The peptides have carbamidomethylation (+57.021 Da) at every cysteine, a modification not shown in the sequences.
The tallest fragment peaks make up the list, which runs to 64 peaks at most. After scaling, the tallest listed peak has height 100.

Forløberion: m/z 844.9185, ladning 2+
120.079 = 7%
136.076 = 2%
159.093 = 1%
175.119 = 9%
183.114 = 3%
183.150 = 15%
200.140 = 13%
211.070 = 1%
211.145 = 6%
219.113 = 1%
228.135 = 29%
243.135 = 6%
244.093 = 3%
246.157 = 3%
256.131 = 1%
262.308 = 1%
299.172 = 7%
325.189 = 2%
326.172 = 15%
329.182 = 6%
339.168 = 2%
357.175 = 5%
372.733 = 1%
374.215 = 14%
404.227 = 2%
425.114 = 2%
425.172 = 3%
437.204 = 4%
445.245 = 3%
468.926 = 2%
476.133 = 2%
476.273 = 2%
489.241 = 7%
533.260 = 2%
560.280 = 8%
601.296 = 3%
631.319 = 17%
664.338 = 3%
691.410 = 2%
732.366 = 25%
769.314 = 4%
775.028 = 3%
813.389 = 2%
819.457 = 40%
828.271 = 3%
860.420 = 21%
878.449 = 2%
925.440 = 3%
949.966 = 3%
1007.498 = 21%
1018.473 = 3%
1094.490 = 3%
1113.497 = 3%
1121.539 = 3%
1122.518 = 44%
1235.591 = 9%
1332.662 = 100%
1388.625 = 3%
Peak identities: immonium F (120.079); y1 (175.119); internal PI-CO (183.150); a3 (200.140); internal PI (211.145); b3 (228.135); internal LE (243.135); internal DQ (244.093); y2 (246.157); internal PIN[Deamidated] (326.172); a4 (329.182); b4-H2O (339.168); b4 (357.175); y3 (374.215); y4 (489.241); y5 (560.280); internal PIN[Deamidated]FQ (601.296); y6 (631.319); b7-H2O (664.338); y7 (732.366); y8 (860.420); y9 (1007.498); y10 (1122.518); y11 (1235.591); y12 (1332.662)
Ranking: {"GGLEPIN[Deamidated]FQTAADQAR": "99%"}
Precursor error: +3.5 ppm
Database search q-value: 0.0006
Source protein: Ovalbumin (SERPINB14, P01012)
Position in protein: 128-143
Precursor neutral mass: 1687.822 Da
Residues whose order the peaks leave open: G1-L3

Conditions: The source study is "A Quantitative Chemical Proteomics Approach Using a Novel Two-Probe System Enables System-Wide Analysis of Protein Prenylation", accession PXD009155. Species in the dataset: Homo sapiens and Mus musculus. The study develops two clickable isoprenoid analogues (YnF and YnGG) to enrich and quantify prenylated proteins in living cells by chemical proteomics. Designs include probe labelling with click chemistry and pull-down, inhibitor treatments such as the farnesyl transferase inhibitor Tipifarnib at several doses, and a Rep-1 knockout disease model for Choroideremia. The protease here was trypsin. Mass spectrometer used: Q Exactive.